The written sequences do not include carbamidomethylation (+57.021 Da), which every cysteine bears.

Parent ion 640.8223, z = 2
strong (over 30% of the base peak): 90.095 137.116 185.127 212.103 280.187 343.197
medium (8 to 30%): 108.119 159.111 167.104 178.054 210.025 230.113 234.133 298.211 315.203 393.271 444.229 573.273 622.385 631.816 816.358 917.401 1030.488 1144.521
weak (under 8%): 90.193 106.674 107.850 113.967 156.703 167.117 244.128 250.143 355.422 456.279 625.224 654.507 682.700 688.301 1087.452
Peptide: K[+8.0142]NLTQDEMQR[+10.0083]
Reliability: 0.99
PTMs: a heavy SILAC label on K1 and a heavy SILAC label on R10 | Elemental formula: C38[13C]12H87N11[15N]6O19S | Calculated mass: 1279.6310 Da | Bond coverage: 8 of 9 | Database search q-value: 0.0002 | Precursor neutral mass: 1279.630 Da
Labelled peaks: 185.127 [y1]; 444.229 [y3]; 573.273 [y4]; 688.301 [y5]; 816.358 [y6]; 917.401 [y7]; 1030.488 [y8]; 1144.521 [y9]; 167.117 [y1-H2O]; 234.133 [b2-NH3]; 631.816 [parent-H2O^2+]; 343.197 [int(LTQ)]

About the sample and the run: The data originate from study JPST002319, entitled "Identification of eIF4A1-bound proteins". The sample under study is from Homo sapiens. Sample details: strain: HEK293; material: cells; extract: streptavidin pulldown; silac mix: light naive cells vs heavy SBP-tagged eIF4A1-expressing cells. Digestion of the proteins employed trypsin. Source instrument: Q Exactive.